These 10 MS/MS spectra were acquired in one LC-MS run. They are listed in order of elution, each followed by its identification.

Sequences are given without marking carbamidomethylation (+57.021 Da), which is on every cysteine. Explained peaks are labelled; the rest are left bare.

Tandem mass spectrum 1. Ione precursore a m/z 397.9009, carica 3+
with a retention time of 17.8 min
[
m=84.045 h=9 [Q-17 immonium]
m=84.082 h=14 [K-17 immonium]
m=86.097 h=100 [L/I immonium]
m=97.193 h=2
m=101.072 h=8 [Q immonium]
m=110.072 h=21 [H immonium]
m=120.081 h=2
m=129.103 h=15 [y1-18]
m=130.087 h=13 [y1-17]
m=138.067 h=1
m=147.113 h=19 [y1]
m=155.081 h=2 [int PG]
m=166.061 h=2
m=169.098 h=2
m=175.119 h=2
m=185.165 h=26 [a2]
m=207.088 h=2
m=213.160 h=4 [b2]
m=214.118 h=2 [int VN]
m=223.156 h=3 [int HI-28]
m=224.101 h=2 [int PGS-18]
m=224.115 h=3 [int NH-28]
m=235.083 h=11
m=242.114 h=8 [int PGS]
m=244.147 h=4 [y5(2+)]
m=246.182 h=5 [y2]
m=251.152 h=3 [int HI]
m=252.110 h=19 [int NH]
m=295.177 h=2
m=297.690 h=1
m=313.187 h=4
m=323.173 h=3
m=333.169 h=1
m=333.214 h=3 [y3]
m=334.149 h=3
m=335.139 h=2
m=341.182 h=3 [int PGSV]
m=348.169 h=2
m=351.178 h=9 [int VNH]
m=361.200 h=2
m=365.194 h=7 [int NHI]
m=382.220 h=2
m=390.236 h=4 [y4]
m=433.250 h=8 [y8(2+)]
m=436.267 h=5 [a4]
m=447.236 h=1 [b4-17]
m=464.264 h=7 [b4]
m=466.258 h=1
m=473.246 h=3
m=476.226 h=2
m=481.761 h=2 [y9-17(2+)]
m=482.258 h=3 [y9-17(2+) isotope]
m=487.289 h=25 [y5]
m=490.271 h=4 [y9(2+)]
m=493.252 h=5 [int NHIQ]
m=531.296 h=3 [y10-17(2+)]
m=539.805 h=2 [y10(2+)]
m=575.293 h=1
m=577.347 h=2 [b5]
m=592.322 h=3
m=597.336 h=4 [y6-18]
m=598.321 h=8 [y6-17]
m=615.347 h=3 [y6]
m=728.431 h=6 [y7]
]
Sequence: LVNHIQPGSVK
Confidence: confident
Other possibilities: none found
Matched intensity: 87%; Neutral mass: 1190.681 Da; Residues whose order the peaks leave open: none

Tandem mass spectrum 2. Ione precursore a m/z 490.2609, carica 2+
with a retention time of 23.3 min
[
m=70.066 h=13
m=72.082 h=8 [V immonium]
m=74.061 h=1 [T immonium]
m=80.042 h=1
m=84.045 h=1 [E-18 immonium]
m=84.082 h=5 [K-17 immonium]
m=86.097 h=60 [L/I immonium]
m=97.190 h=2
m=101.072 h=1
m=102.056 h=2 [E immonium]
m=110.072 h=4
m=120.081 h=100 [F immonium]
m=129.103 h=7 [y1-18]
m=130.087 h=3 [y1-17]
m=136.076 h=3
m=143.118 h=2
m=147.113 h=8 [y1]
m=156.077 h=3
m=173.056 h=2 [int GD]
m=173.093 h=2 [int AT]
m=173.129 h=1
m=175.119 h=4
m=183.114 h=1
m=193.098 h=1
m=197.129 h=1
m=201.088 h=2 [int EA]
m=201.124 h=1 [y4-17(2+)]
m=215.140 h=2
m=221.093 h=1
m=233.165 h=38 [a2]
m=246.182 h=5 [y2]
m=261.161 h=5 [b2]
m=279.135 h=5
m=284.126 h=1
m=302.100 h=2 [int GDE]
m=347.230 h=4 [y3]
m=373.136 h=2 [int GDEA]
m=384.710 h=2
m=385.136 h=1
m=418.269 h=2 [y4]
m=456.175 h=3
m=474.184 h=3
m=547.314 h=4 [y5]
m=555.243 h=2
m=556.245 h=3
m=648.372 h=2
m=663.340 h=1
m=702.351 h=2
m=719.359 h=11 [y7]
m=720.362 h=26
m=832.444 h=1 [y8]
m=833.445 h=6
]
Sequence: FLGDEATVK
Confidence: confident
Other possibilities: none found
Matched intensity: 74%; Neutral mass: 978.507 Da; Residues whose order the peaks leave open: G3-D4

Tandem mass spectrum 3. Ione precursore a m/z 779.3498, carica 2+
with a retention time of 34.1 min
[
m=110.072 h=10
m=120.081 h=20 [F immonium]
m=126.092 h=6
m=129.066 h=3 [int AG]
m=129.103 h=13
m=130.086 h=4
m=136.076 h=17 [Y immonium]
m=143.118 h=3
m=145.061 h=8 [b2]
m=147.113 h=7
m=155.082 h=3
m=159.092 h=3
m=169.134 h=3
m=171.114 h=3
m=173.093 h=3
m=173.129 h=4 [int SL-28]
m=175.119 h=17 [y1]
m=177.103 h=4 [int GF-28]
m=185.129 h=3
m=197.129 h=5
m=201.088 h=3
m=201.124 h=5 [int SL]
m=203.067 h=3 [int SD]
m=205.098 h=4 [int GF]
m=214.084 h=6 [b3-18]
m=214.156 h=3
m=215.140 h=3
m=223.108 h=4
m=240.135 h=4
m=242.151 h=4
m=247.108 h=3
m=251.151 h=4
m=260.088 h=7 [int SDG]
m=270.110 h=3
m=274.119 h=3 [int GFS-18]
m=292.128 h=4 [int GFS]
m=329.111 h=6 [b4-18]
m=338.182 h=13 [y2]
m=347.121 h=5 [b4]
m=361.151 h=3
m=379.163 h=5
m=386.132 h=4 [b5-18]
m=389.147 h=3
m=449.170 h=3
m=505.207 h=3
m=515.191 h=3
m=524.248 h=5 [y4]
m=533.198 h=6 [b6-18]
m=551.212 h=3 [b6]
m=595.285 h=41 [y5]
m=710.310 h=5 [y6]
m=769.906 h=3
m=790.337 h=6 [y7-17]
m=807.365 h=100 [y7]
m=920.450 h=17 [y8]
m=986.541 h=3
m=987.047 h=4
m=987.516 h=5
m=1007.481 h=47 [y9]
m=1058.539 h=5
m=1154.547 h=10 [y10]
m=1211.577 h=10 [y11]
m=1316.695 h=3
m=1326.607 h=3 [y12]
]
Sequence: GSSDGFSLPDAGEYR
Confidence: confident
Other possibilities: none found
Matched intensity: 74%; Neutral mass: 1556.685 Da; Residues whose order the peaks leave open: G1-S2, G12-E13

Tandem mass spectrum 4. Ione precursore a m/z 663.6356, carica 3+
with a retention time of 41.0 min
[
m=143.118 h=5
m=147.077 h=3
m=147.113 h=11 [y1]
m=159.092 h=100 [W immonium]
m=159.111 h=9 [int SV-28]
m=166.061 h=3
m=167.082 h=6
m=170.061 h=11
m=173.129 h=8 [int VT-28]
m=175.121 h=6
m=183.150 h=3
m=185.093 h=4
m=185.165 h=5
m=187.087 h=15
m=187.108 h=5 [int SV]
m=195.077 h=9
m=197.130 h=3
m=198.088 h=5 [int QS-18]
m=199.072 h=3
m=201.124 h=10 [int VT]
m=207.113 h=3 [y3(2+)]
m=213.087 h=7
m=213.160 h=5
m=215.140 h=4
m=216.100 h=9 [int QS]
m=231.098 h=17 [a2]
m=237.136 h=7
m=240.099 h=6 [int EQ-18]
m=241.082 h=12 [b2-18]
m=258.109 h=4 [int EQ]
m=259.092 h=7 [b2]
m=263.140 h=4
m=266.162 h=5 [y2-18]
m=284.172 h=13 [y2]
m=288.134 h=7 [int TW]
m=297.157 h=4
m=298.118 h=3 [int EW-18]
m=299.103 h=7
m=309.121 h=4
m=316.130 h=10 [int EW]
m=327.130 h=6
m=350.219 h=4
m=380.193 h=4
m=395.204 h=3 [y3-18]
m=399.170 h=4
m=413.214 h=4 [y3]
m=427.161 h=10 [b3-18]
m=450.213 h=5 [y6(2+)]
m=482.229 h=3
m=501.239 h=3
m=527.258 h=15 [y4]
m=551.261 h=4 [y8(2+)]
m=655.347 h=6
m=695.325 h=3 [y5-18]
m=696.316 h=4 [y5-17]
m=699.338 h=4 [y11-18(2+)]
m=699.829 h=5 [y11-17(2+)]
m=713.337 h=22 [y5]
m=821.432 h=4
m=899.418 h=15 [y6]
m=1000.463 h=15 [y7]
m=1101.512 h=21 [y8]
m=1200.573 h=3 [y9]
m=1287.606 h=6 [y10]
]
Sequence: EEWEQSVTTWWNEHK
Confidence: confident
Other possibilities: none found
Matched intensity: 72%; Neutral mass: 1987.885 Da; Residues whose order the peaks leave open: W3-Q5

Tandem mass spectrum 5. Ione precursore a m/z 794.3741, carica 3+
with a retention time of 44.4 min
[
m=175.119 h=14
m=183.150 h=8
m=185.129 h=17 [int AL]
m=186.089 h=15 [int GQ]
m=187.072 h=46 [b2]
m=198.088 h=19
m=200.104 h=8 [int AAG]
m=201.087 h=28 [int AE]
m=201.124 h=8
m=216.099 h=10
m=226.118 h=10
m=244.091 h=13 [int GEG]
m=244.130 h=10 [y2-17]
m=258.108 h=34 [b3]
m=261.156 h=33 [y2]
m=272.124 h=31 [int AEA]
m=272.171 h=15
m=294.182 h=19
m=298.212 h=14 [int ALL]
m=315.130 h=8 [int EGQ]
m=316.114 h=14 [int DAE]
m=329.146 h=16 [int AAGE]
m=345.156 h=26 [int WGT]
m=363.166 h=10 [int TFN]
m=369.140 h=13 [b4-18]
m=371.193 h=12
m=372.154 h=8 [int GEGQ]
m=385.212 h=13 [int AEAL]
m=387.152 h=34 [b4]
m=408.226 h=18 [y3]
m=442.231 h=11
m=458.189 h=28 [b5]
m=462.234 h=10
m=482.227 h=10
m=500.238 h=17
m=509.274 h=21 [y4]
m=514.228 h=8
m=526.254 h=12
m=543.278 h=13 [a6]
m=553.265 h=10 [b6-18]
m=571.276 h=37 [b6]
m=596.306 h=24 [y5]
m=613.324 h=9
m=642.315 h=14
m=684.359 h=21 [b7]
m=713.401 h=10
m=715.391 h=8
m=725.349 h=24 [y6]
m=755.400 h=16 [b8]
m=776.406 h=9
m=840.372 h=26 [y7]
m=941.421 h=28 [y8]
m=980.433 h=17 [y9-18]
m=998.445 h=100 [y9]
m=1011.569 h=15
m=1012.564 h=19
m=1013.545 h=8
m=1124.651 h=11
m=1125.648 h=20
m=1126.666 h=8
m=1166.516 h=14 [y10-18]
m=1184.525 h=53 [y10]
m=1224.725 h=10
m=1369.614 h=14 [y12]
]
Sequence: ADAEALLAAGEGQWGTDESTFNK
Confidence: confident
Other possibilities: none found
Matched intensity: 73%; Neutral mass: 2380.100 Da; Residues whose order the peaks leave open: A1-D2, A9-E11, G12-Q13, N22-K23

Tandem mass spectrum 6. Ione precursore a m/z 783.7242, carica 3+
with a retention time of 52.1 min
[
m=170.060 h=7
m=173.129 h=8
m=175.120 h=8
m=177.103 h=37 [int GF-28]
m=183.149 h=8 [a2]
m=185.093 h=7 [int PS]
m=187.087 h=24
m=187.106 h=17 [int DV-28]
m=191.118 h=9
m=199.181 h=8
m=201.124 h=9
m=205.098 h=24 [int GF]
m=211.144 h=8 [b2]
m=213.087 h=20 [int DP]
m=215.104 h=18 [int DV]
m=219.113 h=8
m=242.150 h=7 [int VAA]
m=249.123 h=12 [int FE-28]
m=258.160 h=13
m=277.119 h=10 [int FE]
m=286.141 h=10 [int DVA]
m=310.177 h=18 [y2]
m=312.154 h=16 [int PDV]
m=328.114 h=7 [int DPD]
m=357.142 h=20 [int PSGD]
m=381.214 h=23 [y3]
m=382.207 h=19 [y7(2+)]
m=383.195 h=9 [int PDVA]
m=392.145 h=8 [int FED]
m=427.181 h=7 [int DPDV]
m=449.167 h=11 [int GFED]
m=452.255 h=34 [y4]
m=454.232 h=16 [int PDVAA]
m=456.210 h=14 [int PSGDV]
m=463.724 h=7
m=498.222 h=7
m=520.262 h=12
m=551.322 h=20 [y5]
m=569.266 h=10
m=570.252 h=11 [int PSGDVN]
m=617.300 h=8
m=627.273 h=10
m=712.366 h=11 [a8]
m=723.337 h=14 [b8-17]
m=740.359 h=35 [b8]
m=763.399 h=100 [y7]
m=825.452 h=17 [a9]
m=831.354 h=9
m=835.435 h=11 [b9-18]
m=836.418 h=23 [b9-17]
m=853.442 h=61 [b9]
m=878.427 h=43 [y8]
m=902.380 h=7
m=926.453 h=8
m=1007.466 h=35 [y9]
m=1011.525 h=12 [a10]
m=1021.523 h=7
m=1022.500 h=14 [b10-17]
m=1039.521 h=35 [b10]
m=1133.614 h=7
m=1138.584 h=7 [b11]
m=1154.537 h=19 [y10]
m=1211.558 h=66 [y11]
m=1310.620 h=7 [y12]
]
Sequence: LPSGDVNGLWVGFEDPDVAAYK
Confidence: confident
Other possibilities: none found
Matched intensity: 83%; Neutral mass: 2348.151 Da; Residues whose order the peaks leave open: L1-P2, S3-G8, P16-D17, Y21-K22

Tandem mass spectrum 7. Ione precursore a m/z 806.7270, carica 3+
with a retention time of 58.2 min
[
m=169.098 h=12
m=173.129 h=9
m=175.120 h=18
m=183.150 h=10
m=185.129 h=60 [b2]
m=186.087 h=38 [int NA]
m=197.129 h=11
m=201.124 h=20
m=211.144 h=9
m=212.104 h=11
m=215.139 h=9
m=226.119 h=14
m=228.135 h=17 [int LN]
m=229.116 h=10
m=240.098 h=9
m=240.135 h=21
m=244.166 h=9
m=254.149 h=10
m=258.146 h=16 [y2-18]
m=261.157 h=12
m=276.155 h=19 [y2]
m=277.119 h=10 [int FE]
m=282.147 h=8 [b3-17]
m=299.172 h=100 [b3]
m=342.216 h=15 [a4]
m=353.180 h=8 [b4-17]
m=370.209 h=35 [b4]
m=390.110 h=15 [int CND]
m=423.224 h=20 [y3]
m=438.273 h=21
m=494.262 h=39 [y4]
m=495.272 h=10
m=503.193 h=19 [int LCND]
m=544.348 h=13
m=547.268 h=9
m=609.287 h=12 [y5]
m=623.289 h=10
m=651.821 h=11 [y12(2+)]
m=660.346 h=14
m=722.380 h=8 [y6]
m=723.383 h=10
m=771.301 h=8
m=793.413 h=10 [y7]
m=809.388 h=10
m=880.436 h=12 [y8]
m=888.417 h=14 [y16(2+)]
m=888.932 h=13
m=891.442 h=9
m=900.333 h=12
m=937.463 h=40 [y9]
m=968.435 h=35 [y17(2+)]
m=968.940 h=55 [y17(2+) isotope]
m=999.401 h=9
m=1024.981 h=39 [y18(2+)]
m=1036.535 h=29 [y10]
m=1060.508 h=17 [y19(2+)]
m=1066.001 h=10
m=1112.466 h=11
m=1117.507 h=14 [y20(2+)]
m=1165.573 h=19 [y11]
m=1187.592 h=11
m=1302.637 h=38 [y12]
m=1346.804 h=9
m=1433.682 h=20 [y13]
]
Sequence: ALNALCNDLMHEVGSALDAFEK
Confidence: confident
Other possibilities: none found
Matched intensity: 68%; Neutral mass: 2417.159 Da; Residues whose order the peaks leave open: A1-L2, N7-L9, E21-K22

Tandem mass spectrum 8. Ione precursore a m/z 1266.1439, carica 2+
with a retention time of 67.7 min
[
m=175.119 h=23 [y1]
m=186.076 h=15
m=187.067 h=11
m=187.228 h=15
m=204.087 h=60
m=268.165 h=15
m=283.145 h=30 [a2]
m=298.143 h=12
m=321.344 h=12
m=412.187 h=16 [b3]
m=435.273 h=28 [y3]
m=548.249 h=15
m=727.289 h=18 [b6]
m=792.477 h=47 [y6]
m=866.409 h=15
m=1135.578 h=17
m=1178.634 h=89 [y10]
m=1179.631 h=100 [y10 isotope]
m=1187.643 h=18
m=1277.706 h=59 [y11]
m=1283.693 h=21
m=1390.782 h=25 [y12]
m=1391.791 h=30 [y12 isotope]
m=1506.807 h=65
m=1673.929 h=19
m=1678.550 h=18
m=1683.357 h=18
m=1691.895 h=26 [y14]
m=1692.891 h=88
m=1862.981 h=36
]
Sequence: FYTEEGIWDLVGNNTPIFFIR
Confidence: probable
Other possibilities: none found
Matched intensity: 51%; Neutral mass: 2530.273 Da; Residues whose order the peaks leave open: F1-T3, E4-G6, W8-D9, G12-T15, P16-F18, F19-I20

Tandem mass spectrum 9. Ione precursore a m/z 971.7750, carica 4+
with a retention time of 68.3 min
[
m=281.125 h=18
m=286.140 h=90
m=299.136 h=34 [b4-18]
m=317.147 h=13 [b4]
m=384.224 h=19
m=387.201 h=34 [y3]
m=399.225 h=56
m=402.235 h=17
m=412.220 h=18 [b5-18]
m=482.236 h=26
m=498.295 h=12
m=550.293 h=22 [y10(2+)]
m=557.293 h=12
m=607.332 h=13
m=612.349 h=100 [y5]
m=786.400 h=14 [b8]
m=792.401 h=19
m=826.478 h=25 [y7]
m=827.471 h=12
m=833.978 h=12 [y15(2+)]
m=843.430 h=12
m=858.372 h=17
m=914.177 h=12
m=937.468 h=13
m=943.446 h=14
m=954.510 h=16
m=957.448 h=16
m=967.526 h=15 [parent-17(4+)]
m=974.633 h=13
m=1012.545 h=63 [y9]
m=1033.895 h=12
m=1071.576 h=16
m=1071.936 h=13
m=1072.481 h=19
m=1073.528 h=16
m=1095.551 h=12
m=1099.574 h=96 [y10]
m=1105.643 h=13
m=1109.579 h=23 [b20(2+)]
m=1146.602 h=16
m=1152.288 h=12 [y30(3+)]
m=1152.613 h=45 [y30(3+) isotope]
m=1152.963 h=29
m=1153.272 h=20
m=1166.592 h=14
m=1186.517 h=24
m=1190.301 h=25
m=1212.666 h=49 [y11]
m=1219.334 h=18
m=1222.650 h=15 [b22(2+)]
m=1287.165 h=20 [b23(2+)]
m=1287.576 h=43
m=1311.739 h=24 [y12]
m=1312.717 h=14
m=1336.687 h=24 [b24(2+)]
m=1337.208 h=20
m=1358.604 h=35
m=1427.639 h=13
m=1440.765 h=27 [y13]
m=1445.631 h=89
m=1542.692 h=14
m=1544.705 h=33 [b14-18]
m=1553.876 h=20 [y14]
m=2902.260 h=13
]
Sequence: AGTSIENIDEDFRNGLKLMLLLEVISGETLPKPDR
Confidence: probable
Other possibilities: none found
Matched intensity: 45%; Neutral mass: 3883.071 Da; Residues whose order the peaks leave open: A1-S4, E6-I8, D9-L20, G27-E28, T29-L30, P31-K32, P33-R35
Probably mixed in: DAVIVSATNDVNFDGSYR (2+), giving b3 286.140, b4 399.225, y4 482.236, b5 498.295, y7 858.372, y8 957.448, y10 1186.517, y12 1358.604, y13 1445.631

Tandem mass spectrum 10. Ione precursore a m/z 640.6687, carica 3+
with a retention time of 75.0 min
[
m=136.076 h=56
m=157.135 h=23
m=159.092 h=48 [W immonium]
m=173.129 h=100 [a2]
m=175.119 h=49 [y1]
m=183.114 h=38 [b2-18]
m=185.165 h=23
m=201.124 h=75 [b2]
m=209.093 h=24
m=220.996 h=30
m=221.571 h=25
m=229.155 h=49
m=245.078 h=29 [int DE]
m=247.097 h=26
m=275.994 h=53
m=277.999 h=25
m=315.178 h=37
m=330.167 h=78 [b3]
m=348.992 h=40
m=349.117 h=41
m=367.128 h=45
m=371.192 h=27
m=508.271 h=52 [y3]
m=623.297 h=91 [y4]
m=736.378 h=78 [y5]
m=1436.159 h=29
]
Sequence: SLEVIGDIDELLDWFR
Confidence: probable
Other possibilities: none found
Matched intensity: 54%; Neutral mass: 1918.984 Da; Residues whose order the peaks leave open: S1-L2, V4-L11, W14-F15

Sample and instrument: Cleavage enzyme: trypsin. The mass spectrometer used for acquisition was Q Exactive HF.